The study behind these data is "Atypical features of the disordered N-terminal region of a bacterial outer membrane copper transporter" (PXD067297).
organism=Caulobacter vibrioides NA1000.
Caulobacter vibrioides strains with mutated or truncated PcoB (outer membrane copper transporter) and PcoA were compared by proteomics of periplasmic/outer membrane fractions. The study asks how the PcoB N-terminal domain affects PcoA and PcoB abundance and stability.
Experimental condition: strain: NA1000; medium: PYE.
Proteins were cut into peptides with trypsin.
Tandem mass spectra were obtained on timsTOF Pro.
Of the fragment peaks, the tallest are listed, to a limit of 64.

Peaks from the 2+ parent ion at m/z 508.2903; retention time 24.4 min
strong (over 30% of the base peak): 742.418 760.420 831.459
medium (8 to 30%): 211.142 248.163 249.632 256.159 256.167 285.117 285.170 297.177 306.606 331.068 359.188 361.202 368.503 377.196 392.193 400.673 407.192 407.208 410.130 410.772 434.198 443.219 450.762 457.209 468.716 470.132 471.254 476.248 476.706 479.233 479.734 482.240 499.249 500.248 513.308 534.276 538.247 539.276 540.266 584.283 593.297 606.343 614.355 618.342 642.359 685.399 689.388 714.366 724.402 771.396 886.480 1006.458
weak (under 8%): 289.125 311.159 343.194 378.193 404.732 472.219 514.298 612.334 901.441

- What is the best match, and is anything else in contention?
  ALAAADAALTK (high, 99%)

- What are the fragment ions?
  y9	831.459
y8	760.420
y8-H2O	742.418
y7	689.388
y6	618.342
y2	248.163
b3	256.167

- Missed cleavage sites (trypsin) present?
  Missed sites: 0.